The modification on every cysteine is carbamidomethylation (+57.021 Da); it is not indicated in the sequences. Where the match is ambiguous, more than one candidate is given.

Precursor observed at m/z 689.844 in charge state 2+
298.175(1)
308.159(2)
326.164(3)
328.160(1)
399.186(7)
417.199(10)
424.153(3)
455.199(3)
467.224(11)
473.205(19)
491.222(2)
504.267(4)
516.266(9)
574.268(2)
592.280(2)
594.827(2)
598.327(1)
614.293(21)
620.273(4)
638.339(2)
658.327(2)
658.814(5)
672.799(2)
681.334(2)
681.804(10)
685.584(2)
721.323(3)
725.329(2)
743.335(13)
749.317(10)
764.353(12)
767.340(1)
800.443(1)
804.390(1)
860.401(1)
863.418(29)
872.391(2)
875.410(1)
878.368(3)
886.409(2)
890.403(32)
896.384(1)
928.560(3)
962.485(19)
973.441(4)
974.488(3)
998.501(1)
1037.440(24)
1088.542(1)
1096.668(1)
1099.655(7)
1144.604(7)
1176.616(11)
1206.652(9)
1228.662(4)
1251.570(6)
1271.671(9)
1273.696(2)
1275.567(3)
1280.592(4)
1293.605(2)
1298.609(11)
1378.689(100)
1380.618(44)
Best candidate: DSK[hydroxyisobutyryl]VVEMVEEK
Confidence: fairly confident
PTMs: hydroxyisobutyrylation on K3
Theoretical neutral mass: 1377.6697 Da
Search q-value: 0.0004
Source protein: La-related protein 1 (Larp1, Q6ZQ58)
Location: 438-448
Organism: Mus musculus
Neutral mass: 1377.673 Da
Residues the ladder does not order: D1-S2, E6-M7, E9-K11
Fragment annotation:
298.175(1) ?
308.159(2) ?
326.164(3) ?
328.160(1) ?
399.186(7) b3-18
417.199(10) b3
424.153(3) ?
455.199(3) ?
467.224(11) ?
473.205(19) ?
491.222(2) ?
504.267(4) y4
516.266(9) b4
574.268(2) ?
592.280(2) ?
594.827(2) ?
598.327(1) ?
614.293(21) ?
620.273(4) ?
638.339(2) ?
658.327(2) ?
658.814(5) ?
672.799(2) ?
681.334(2) parent-17^2
681.804(10) ?
685.584(2) ?
721.323(3) ?
725.329(2) ?
743.335(13) ?
749.317(10) ?
764.353(12) y6
767.340(1) ?
800.443(1) ?
804.390(1) ?
860.401(1) ?
863.418(29) y7
872.391(2) ?
875.410(1) b7
878.368(3) ?
886.409(2) ?
890.403(32) ?
896.384(1) ?
928.560(3) ?
962.485(19) y8
973.441(4) ?
974.488(3) b8
998.501(1) ?
1037.440(24) ?
1088.542(1) ?
1096.668(1) ?
1099.655(7) ?
1144.604(7) ?
1176.616(11) y9
1206.652(9) ?
1228.662(4) ?
1251.570(6) ?
1271.671(9) ?
1273.696(2) ?
1275.567(3) ?
1280.592(4) ?
1293.605(2) ?
1298.609(11) ?
1378.689(100) ?
1380.618(44) ?

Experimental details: Sample: Mus musculus. Conditions of this sample: material: kidney. Peptides were produced with trypsin as the protease. Instrument used: timsTOF Pro. Where isotope peaks gave a fragment's charge, it was converted to its singly charged m/z.